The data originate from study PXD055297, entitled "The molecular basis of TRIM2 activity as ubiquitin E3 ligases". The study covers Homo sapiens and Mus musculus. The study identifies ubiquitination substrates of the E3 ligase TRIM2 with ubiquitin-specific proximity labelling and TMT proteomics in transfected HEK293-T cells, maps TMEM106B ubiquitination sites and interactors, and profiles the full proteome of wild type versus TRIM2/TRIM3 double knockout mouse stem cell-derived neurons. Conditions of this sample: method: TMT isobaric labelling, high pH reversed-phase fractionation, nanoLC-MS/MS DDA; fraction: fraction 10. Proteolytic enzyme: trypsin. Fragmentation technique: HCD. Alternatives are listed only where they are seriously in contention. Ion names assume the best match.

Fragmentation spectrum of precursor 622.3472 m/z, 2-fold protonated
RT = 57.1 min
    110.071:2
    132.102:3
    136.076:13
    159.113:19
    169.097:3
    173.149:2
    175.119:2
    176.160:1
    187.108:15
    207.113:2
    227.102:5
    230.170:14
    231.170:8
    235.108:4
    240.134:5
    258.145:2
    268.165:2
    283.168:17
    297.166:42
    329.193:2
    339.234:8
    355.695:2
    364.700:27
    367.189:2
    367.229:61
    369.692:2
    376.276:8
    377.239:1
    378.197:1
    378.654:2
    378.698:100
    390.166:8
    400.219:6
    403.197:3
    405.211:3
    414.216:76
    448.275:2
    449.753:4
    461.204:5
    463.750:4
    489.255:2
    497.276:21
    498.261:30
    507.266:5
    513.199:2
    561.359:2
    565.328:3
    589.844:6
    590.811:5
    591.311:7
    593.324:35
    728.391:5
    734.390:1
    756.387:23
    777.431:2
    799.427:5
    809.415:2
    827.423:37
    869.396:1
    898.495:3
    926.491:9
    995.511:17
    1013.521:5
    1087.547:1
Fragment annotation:
m/z 110.071: H immonium
m/z 132.102: y(1)
m/z 136.076: Y immonium
m/z 159.113: int. VS-CO
m/z 169.097: int. VS-H2O
m/z 187.108: int. VS
m/z 207.113: int. YA-CO
m/z 227.102: int. PE
m/z 230.170: tag ion
m/z 231.170: y(2)
m/z 235.108: int. YA
m/z 240.134: int. AVS-H2O
m/z 258.145: int. AVS
m/z 339.234: a(1)
m/z 367.229: b(1)
m/z 369.692: b(4)-H2O 2+
m/z 378.698: b(4) 2+
m/z 390.166: int. PEY
m/z 405.211: b(5)-H2O 2+
m/z 414.216: b(5) 2+
m/z 461.204: int. PEYA
m/z 463.750: b(6) 2+
m/z 498.261: b(7)-H2O 2+
m/z 507.266: b(7) 2+
m/z 565.328: a(3)
m/z 593.324: b(3)
m/z 728.391: a(4)
m/z 756.387: b(4)
m/z 799.427: a(5)
m/z 809.415: b(5)-H2O
m/z 827.423: b(5)
m/z 898.495: a(6)
m/z 926.491: b(6)
m/z 995.511: b(7)-H2O
m/z 1013.521: b(7)
Peptide: [TMT6plex]-HPEYAVSVL
Match confidence: secure, 99%
Mods: a TMT 6/10/11-plex tag on the N-terminus
Molecular formula: C55[13C]4H91N12[15N]O16
Calculated monoisotopic mass: 1242.6811 Da
Intensity explained: 76%
Protein: Albumin (ALB, P02769)
Organism: Bos taurus
Observed mass: 1242.680 Da
Termini: one end was not made by the enzyme
Stretches of unproven order: P2-E3